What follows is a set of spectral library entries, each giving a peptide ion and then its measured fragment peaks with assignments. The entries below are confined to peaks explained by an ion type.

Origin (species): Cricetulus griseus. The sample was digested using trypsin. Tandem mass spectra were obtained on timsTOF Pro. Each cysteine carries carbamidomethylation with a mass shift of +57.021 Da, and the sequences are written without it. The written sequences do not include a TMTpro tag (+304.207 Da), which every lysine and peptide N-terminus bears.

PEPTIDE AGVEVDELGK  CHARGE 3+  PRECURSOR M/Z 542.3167
305.216 : 4 (tag ion)
348.258 : 3 (a1)
376.254 : 16 (b1)
405.284 : 4 (a2)
433.274 : 51 (b2)
451.318 : 22 (y1)
504.349 : 28 (a3)
508.339 : 82 (y2)
532.341 : 78 (b3)
621.426 : 16 (y3)
633.388 : 15 (a4)
661.382 : 100 (b4)
732.459 : 8 (y4-H2O)
750.457 : 6 (y4)
760.453 : 11 (b5)
875.478 : 29 (b6)
Conf.: confident, 99%

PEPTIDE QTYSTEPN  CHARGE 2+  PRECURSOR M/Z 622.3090
136.077 : 100 (immonium Y)
212.104 : 4 (y2-H2O)
230.116 : 26 (y2)
341.148 : 7 (y3-H2O)
433.273 : 26 (b1)
506.326 : 5 (a2)
516.306 : 13 (b2-H2O)
534.318 : 43 (b2)
669.388 : 10 (a3)
679.372 : 6 (b3-H2O)
697.387 : 27 (b3)
756.418 : 5 (a4)
766.405 : 16 (b4-H2O)
784.416 : 31 (b4)
857.474 : 16 (a5)
867.453 : 24 (b5-H2O)
885.463 : 27 (b5)
1014.507 : 21 (b6)
Conf.: confident, 99%